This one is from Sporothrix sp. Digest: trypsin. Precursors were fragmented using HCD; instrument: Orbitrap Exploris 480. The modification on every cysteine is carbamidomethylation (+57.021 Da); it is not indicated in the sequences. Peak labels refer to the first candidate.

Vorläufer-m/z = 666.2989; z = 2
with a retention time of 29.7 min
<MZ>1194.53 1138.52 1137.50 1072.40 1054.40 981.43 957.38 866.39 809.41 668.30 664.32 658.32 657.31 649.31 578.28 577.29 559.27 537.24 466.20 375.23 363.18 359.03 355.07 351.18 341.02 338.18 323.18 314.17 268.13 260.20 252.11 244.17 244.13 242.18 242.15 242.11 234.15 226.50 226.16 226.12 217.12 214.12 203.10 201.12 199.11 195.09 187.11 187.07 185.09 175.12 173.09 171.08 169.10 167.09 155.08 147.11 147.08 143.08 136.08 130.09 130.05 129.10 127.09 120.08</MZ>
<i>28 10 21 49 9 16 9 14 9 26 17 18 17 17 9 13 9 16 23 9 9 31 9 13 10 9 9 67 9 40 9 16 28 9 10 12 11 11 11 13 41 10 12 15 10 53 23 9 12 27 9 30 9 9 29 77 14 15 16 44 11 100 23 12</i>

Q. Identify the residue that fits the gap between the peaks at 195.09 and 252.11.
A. The distance between the peaks is 57.02, which fits the residue mass of glycine (G), 57.02.

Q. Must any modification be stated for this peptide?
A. Nope.

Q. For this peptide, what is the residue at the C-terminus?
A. K (lysine).

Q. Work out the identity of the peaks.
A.
147.11  y1
260.20  y2
375.23  y3
577.29  y5
664.32  y6
866.39  y8
981.43  y9
1137.50  y11
1194.53  y12
195.09  b2
252.11  b3
351.18  b4
466.20  b5
537.24  b6
957.38  b10
1072.40  b11
129.10  y1-H2O
130.09  y1-NH3
242.18  y2-H2O
559.27  y5-H2O
1054.40  b11-H2O
167.09  a2
323.18  a4
657.31  p-H2O++
214.12  internal-GGV

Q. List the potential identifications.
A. HGGVDAMSSDDLK - 99%

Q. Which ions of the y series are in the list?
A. y1, y2, y3, y5, y6, y8, y9, y11 and y12.

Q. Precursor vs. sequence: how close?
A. The theoretical m/z is 666.2984, which gives an error of +0.7 ppm.

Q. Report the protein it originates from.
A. Ribosomal protein (RPL10A, A0ABP0AR91, Sporothrix eucalyptigena), residues 79 to 91 (other genes whose proteins hold it: 1).

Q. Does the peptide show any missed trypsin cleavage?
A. Missed cleavages: none.